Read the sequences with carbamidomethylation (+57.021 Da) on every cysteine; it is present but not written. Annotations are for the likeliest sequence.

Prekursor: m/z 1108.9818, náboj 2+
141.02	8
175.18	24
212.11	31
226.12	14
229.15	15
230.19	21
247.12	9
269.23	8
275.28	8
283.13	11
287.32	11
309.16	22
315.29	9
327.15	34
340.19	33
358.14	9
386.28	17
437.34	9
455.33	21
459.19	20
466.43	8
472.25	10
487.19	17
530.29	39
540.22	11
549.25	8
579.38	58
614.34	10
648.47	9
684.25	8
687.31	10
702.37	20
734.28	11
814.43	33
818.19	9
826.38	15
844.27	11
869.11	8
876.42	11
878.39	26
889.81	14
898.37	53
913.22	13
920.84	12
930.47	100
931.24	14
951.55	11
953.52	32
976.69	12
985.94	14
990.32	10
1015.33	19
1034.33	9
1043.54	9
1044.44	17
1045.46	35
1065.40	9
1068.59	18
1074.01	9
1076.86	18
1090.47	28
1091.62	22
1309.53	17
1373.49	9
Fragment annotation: {"175.18": "y1 +R", "549.25": "y4 +VQM[Oxidation]", "734.28": "y6 +GQ", "878.39": "y8 +GS", "1015.33": "y9 +H", "1373.49": "y12 +PTC", "687.31": "y12++", "818.19": "y14++ +TC", "930.47": "y16++ +PQ", "230.19": "b3 +AGT", "358.14": "b4 +Q", "455.33": "b5 +P", "684.25": "b7 +QT", "844.27": "b8 +C", "579.38": "y10-H2O++", "212.11": "b3-H2O", "340.19": "b4-H2O", "437.34": "b5-H2O", "826.38": "b8-H2O"}
Possible peptides:
  AGTQPQTCPTCHGSGQVQM[Oxidation]R, probability 0.99
Calculated monoisotopic mass: 2215.9521 Da; Matched intensity: 37%; Bond coverage: 11 of 19; Observed mass: 2215.949 Da

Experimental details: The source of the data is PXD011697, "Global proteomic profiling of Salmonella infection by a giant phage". Source species: Salmonella phage SPN3US. Conditions of this sample: material: cells; medium: M9CA medium with glucose. Protease: trypsin. The experiment used Orbitrap Fusion Lumos as its mass spectrometer. MS2 resolution: low (0.5 m/z tolerance).